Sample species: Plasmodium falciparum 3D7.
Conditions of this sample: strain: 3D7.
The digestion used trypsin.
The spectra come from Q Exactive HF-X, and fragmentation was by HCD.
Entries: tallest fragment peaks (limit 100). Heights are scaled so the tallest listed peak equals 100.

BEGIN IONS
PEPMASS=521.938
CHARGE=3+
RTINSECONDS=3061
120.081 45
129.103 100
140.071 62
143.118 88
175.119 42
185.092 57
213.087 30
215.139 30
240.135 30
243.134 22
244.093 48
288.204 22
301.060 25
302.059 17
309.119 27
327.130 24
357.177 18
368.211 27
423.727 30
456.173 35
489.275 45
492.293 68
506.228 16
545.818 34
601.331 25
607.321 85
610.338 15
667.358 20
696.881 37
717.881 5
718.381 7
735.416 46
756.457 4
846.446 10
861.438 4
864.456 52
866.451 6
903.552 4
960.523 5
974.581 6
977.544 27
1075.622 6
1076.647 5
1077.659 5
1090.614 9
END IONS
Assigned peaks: 175.119 (y1), 288.204 (y2), 492.293 (y4), 607.321 (y5), 735.416 (y6), 368.211 (y6²⁺), 864.456 (y7), 977.544 (y8), 489.275 (y8²⁺), 545.818 (y9²⁺), 610.338 (y10²⁺), 667.358 (y11²⁺), 717.881 (y12²⁺), 846.446 (y7-H2O), 423.727 (y7-H2O²⁺), 960.523 (y8-NH3), 601.331 (y10-H2O²⁺), 213.087 (b2-H2O), 327.130 (b3-H2O), 456.173 (b4-H2O), 215.139 (int. EL-CO), 243.134 (int. EL), 244.093 (int. NE), 357.177 (int. NEL), 120.081 (immonium F), 718.381 (y12²⁺ isotope)
Best hit: ETNELLEKDGFIR
How sure: 0.99
PTMs: none; Molecular formula: C68H110N18O24; Intensity explained: 62%; Protein's organism: Plasmodium falciparum